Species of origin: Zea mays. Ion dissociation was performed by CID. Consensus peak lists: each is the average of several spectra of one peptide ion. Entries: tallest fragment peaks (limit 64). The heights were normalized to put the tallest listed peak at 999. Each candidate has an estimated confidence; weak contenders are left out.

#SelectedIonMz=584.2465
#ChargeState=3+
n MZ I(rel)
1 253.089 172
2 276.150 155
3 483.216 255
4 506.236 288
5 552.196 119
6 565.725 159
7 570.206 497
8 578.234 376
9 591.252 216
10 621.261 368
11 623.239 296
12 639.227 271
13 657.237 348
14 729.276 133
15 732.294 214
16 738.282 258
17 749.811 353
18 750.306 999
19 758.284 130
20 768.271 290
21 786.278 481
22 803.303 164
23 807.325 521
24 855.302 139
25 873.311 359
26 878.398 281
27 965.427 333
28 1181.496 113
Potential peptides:
#1 HDSTESESKEDTEEK (prob. 99%)
Chemical formula: C68H107N19O35
Cleavages seen: 10 of 14
Identified fragments:
- 276.15: y2
- 506.24: y4
- 621.26: y5
- 750.31: y6
- 878.40: y7
- 965.43: y8
- 483.22: y8(2+)
- 1181.50: y10
- 591.25: y10(2+)
- 749.81: y13(2+)
- 807.33: y14(2+)
- 253.09: b2
- 570.21: b5
- 657.24: b6
- 786.28: b7
- 873.31: b8
- 565.73: b10(2+)
- 623.24: b11(2+)
- 738.28: b13(2+)
- 732.29: y6-H2O
- 552.20: b5-H2O
- 639.23: b6-H2O
- 768.27: b7-H2O
- 855.30: b8-H2O
- 729.28: b13-H2O(2+)
- 758.28: a7
- 578.23: precursor-H2O(3+)